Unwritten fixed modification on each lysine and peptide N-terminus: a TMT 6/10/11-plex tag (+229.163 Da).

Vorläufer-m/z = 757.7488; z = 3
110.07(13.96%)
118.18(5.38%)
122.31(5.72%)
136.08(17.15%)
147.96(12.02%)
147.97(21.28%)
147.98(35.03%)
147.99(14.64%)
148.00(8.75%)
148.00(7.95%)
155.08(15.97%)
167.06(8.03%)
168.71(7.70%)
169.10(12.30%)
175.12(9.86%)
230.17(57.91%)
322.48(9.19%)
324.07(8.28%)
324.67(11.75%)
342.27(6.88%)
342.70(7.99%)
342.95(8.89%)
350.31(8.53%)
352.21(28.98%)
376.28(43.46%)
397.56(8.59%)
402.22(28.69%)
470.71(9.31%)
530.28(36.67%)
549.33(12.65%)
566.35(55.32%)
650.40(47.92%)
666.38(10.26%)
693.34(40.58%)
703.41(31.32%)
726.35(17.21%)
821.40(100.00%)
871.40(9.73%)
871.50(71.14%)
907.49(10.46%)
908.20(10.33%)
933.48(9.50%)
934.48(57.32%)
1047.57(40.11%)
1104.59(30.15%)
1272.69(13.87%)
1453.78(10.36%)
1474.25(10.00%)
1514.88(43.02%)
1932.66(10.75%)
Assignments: 376.28 (y1), 566.35 (y2), 703.41 (y3), 352.21 (y3++), 871.50 (y5), 402.22 (b2), 530.28 (b3), 693.34 (b4), 821.40 (b5), 934.48 (b6), 1047.57 (b7), 1104.59 (b8), 1272.69 (b10), 549.33 (y2-NH3), 155.08 (int. GP), 169.10 (int. PA), 110.07 (imm. H), 136.08 (imm. Y), 230.17 (whole tag)
Candidates:
  GDQYQLLGPAQPAHW[+3.9949]K (probable, 90%)
Modified residues: oxidation to kynurenine on W15 | Molecular formula: C98[13C]8H161N25[15N]2O28 | Theoretical neutral mass: 2270.2213 Da | Share of listed intensity explained: 64% | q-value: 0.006 | Protein match: Plectin (PLEC, A0A8I3N0L9) | Residues: 904-919 | Taxon: Canis lupus

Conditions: Origin (species): Canis lupus familiaris. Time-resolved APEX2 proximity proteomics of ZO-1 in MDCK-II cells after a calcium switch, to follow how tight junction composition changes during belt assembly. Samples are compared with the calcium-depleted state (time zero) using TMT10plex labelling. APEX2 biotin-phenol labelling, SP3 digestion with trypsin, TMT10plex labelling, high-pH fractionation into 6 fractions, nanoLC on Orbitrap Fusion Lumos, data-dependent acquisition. Experimental condition: strain: MDCK-II. Enzyme: trypsin. Spectra were acquired on Orbitrap Fusion Lumos.